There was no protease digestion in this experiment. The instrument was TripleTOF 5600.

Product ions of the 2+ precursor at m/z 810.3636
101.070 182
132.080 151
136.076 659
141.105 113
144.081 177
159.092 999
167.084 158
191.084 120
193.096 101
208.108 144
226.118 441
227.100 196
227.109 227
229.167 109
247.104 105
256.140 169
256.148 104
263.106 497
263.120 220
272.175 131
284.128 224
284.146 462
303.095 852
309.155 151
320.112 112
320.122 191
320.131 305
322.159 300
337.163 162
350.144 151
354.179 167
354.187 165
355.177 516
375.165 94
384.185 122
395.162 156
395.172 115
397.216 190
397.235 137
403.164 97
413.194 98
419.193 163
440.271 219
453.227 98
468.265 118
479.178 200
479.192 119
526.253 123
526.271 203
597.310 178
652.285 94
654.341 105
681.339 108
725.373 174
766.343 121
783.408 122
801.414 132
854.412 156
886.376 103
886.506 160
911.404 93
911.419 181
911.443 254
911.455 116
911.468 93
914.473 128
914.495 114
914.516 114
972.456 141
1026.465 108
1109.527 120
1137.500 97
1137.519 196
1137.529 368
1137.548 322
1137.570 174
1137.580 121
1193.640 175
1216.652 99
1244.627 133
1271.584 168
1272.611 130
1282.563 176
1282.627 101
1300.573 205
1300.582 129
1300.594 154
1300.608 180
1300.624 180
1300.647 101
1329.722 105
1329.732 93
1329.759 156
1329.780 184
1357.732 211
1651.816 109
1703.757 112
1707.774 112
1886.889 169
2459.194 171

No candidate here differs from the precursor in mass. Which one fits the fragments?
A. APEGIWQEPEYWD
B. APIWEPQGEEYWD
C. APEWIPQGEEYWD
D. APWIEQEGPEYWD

Pick D, APWIEQEGPEYWD. Matching b and y ions: 5 for A, 5 for B, 4 for C and 9 for D.

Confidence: 99%
Ions assigned: 101.070 [immonium Q] | 136.076 [immonium Y] | 141.105 [a2] | 159.092 [immonium W] | 284.128 [EGP internal] | 320.122 [y2] | 337.163 [b3-H2O] | 355.177 [b3] | 440.271 [a4] | 468.265 [b4] | 479.192 [EYW internal] | 526.271 [PWIE internal] | 597.310 [b5] | 725.373 [b6] | 854.412 [b7] | 911.419 [b8] | 1109.527 [a10] | 1137.519 [b10] | 1282.563 [b11-H2O] | 1300.582 [b11]